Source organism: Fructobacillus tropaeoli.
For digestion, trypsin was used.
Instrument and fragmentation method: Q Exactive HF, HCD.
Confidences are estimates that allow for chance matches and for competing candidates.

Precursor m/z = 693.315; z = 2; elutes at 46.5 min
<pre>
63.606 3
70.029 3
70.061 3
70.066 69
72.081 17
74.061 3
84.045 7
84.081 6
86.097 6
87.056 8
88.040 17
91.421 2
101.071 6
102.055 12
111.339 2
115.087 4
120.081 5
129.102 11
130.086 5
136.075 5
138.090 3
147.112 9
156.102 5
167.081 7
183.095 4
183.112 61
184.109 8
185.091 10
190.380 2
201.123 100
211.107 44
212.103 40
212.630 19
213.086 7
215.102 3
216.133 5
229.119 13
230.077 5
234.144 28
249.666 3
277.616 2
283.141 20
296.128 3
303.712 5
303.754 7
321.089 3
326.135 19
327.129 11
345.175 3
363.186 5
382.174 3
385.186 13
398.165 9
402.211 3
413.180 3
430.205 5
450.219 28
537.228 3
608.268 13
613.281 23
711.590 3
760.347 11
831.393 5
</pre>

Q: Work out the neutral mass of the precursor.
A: It is 1384.615 Da, since (m/z − 1.00728) × 2 gives that value.

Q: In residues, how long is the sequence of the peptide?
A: 12 residues long.

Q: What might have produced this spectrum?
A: EVDPNAFYSESK (confident, 99%)

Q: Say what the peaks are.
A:
147.112 → y1
234.144 → y2
363.186 → y3
450.219 → y4
613.281 → y5
760.347 → y6
831.393 → y7
229.119 → b2
129.102 → y1-H2O
130.086 → y1-NH3
216.133 → y2-H2O
345.175 → y3-H2O
211.107 → b2-H2O
326.135 → b3-H2O
537.228 → b5-H2O
608.268 → b6-H2O
102.055 → a1
201.123 → a2
184.109 → PN-CO internal
185.091 → DP-CO internal
212.103 → PN internal
213.086 → DP internal
215.102 → VD internal
283.141 → PNA internal
327.129 → DPN internal
382.174 → AFY internal
398.165 → DPNA internal
430.205 → PNAF internal
70.066 → imm P
72.081 → imm V
84.045 → imm E-H2O
84.081 → imm K-NH3
87.056 → imm N
88.040 → imm D
120.081 → imm F
136.075 → imm Y

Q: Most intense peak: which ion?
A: m/z 201.123 is a2: the first 2 residues (EV), charge 1+, minus CO.

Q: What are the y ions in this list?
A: y1, y2, y3, y4, y5, y6 and y7.

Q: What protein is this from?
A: Contains DUF161 and DUF2179 domains (YitT) (R53137_KAKDMLNK_00101, A0ABN9YLG9), residues 264 to 275; number of other genes with the same peptide: 1.